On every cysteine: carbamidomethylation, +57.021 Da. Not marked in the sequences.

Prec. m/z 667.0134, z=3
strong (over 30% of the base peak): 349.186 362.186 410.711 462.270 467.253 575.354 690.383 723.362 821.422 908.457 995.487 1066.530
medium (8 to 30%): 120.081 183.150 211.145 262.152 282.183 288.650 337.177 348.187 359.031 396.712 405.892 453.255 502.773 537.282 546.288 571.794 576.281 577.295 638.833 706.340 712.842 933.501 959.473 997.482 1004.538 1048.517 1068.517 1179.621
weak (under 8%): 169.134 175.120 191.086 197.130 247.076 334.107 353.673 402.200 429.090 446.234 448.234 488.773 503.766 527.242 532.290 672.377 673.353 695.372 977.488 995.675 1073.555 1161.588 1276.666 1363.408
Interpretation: PVNHQFPLASSMDLLSSR
Probability: 0.99
Close rivals: nothing close
Matched intensity: 81%; Bonds covered: 15 of 17; Protein: Breast cancer anti-estrogen resistance protein 3 (BCAR3, O75815); Location: 14-31; Order not shown by the fragments: P1-V2, N3-H4
Peak assignments: y1 175.12, y2 262.15, y3 349.19, y4 462.27, y5 575.35, y6 690.38, y7 821.42, y8 908.46, y9 995.49, y10 1066.53, y11 1179.62, y12 1276.67, y12^2 638.83, b2 197.13, b4 448.23, b5^2 288.65, b6 723.36, b6^2 362.19, b7^2 410.71, b8 933.50, b8^2 467.25, b9 1004.54, b9^2 502.77, b10^2 546.29, b13^2 712.84, y6-H2O 672.38, y6-NH3 673.35, y9-H2O 977.49, y10-H2O 1048.52, b6-NH3 706.34, b6-NH3^2 353.67, b7-NH3^2 402.20, b10-H2O 1073.56, b10-H2O^2 537.28, a2 169.13, a6 695.37, int(PL-CO) 183.15, int(PL) 211.15, int(MD) 247.08, int(PLA) 282.18, int(SMD) 334.11, int(NHQF) 527.24, imm(F) 120.08

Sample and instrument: The sample is from Homo sapiens. Fragmentation: HCD.